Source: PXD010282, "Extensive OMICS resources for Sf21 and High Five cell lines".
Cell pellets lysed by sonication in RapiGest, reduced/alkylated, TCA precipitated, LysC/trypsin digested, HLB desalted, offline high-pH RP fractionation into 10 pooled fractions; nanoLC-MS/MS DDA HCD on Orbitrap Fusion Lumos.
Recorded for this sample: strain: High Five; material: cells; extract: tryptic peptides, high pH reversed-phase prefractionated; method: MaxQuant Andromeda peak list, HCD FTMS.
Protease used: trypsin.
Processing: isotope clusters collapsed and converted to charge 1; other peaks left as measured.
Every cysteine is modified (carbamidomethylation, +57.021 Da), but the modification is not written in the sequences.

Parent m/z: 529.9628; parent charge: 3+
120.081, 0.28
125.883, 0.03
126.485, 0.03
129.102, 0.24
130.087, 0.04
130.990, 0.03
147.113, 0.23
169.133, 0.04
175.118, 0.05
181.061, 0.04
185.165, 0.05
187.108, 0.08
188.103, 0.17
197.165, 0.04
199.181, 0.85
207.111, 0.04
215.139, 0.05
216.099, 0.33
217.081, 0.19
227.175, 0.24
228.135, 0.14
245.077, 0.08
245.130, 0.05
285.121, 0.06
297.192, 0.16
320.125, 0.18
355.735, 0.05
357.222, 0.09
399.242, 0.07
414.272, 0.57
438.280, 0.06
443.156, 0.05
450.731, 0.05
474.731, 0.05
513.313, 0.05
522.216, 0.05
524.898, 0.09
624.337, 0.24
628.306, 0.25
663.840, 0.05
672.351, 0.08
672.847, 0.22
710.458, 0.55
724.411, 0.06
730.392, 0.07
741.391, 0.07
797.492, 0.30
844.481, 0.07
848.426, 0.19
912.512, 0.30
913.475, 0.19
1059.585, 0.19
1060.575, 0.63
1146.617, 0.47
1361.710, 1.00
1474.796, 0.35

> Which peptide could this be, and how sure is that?
ILNTSFDSPAKPAVK
Estimated confidence: 0.99

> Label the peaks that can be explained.
120.081 immonium F
129.102 y1-H2O
130.087 y1-NH3
147.113 y1
188.103 int. NT-CO
199.181 a2
216.099 int. NT
227.175 b2
228.135 int. LN
297.192 int. PAK
355.735 y7++
414.272 y4
624.337 y12++
672.351 y13-H2O++
672.847 y13-NH3++
710.458 y7
797.492 y8
912.512 y9
1059.585 y10
1146.617 y11
1361.710 y13
1474.796 y14

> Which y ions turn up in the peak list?
y1, y4, y7, y8, y9, y10, y11, y12, y13 and y14.

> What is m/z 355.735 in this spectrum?
The signal at m/z 355.735 corresponds to y7++, namely the last 7 residues (PAKPAVK), charge 2+.